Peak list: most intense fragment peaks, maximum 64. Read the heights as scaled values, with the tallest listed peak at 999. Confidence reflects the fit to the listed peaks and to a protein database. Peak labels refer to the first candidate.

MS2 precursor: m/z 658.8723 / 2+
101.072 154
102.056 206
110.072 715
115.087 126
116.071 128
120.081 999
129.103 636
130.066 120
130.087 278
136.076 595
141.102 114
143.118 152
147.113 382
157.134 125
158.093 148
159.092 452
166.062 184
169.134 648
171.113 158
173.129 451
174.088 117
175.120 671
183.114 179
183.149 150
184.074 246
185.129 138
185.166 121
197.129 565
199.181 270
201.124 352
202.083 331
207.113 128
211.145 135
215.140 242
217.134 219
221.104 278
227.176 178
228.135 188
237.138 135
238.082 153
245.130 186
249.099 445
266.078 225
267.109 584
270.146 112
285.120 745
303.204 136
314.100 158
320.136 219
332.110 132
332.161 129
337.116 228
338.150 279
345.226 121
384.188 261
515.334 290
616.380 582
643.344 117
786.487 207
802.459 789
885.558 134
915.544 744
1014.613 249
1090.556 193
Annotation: 175.120 y1+ +R; 345.226 y3+ +LG; 515.334 y5+ +GI; 616.380 y6+ +T; 802.459 y7+ +W; 915.544 y8+ +L; 1014.613 y9+ +V; 202.083 b2+ +NS; 158.093 y1-NH3+; 184.074 b2-H2O+; 285.120 b3-H2O+; 384.188 b4-H2O+; 174.088 a2+; 159.092 immonium W
First choice: NSTVLWTGILGR
P(correct): 99%
Modified residues: none | Matched intensity: 31% | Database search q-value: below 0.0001 | Source protein: Sec1 family superfamily protein (NCU08312, Q7SA76) | Location: 97-108 | Taxon: Neurospora crassa | Order taken from the database: N1-S2, G8-I9, L10-G11

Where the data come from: The origin of the sample is Neurospora crassa. The proteins underwent trypsin digestion. MS instrument: Q Exactive.